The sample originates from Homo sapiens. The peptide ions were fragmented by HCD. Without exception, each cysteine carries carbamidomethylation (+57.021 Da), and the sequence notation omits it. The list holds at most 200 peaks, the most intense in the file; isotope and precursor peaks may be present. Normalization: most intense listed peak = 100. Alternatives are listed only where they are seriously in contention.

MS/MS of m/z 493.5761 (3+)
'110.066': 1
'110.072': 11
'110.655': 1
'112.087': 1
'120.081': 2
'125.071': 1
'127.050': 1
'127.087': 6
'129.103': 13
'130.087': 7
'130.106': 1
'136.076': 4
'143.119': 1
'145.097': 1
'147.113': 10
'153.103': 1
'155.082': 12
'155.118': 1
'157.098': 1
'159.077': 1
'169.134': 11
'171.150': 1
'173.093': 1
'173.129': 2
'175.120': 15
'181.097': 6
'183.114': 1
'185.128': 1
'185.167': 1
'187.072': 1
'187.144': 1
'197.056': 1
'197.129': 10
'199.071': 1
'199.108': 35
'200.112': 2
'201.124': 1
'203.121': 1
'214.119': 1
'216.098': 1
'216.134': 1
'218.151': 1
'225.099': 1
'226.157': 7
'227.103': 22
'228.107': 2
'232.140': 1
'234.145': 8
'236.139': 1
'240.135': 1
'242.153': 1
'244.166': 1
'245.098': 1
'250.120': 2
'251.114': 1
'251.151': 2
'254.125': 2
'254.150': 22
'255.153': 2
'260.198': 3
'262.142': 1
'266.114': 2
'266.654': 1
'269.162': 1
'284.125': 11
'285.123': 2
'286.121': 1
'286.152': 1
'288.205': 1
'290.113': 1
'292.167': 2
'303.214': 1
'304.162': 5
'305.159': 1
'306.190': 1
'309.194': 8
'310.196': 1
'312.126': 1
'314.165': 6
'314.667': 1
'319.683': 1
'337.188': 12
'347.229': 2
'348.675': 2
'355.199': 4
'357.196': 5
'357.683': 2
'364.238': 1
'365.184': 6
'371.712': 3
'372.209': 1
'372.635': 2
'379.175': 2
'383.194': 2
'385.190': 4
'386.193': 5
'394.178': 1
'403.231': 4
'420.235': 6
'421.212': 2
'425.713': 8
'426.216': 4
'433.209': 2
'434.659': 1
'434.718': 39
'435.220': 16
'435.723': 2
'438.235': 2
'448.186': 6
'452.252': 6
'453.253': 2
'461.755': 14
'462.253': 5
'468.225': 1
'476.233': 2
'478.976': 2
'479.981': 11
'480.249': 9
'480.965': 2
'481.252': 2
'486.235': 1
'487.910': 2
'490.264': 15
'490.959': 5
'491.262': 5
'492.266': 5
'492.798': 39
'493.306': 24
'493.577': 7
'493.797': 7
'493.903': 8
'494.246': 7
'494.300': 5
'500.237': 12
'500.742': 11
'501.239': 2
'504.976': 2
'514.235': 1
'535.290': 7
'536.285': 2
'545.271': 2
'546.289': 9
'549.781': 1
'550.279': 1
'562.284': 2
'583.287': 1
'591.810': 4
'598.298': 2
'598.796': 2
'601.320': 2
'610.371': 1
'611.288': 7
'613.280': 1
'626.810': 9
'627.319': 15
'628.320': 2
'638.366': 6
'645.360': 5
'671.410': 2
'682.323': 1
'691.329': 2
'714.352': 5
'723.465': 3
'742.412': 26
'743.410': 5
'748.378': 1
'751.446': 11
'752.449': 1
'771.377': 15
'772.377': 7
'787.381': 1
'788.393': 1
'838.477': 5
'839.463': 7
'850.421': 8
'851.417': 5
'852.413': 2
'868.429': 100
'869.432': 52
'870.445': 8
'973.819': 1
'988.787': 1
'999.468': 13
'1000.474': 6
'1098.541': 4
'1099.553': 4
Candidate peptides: {"PEGPVMPGSHSVER": "99%"}
Mods: none; Chemical formula: C62H99N19O21S; Error: +5.5 ppm; Intensity explained: 57%; Bonds covered: 13 of 13; Precursor neutral mass: 1477.706 Da; Residues whose order the peaks leave open: none
Peak labels: y8 868.429, y8 iso1 869.432, y8^2 434.718, a2 199.108, int(GPV) 254.150, b2 227.103, y8^2 iso1 435.220, y4 490.264, y1 175.120, y5 627.319, y7 771.377, y9 999.468, y9^2 500.237, int(GP) 155.082, imm H 110.072, y9^2 iso1 500.742, int(PV-CO) 169.134, b3 284.125, int(PV) 197.129, b5 480.249, y12^2 626.810, y8-H2O^2 425.713, y8-H2O 850.421, b6 611.288, y7 iso1 772.377, parent^3 493.577, y5^2 314.165, int(GP-CO) 127.087, y9 iso1 1000.474, a5 452.252, y6 714.352, y8-H2O iso1 851.417, y2 304.162, y7^2 386.193, y8-H2O^2 iso1 426.216, y3 403.231, y10 1098.541, int(GPVM) 385.190, y10 iso1 1099.553, b3-H2O 266.114, y8-H2O iso2 852.413, y11^2 iso1 598.796, int(EGPV) 383.194, y6-H2O^2 348.675, y11^2 598.298, int(GPV) iso1 255.153, a5 iso1 453.253, a2 iso1 200.112, y13^2 691.329, y8^2 iso2 435.723, y9^2 iso2 501.239, b2 iso1 228.107, y5 iso1 628.320, y6^2 357.683, b5 iso1 481.252, int(PGSH) 379.175, y5^2 iso1 314.667, y13-H2O^2 682.323, y2-H2O 286.152, int(SH) 225.099, int(MPG) 286.121, int(EG-CO) 159.077, y5-H2O^2 305.159, int(EG) 187.072, imm R-NH3 112.087